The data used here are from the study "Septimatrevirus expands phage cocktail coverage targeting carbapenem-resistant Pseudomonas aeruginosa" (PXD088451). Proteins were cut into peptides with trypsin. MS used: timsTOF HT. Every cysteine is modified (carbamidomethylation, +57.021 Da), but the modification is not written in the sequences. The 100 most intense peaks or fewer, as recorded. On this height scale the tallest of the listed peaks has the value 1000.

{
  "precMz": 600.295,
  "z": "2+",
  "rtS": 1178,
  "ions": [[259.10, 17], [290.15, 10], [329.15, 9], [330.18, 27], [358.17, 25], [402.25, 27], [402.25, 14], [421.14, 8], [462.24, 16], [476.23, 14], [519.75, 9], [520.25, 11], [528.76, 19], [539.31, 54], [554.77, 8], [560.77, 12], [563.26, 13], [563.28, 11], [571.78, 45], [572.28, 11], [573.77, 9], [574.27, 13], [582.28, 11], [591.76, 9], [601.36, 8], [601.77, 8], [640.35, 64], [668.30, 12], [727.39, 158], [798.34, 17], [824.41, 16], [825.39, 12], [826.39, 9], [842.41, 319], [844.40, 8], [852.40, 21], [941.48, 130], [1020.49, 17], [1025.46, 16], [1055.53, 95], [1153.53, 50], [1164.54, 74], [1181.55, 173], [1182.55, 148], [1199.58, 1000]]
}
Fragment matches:
b3	259.10
a4	330.18
b4	358.17
y3	402.25
y8-H2O^2+	462.24
y9-NH3^2+	519.75
y9-NH3^2+ iso1	520.25
y4	539.31
y10-NH3^2+	563.28
y10^2+	571.78
y10^2+ iso1	572.28
y5	640.35
y6	727.39
b8	798.34
y7-H2O	824.41
y7-NH3	825.39
y7-NH3 iso1	826.39
y7	842.41
y8	941.48
b10	1025.46
y9	1055.53
precursor	1199.58
Assignment: GSNVDSTHQVR, probability 99%
Modified residues: none
Calculated mass: 1198.5691 Da
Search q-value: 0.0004
Precursor neutral mass: 1198.575 Da
Order not fixed by the main ion series: Q9-V10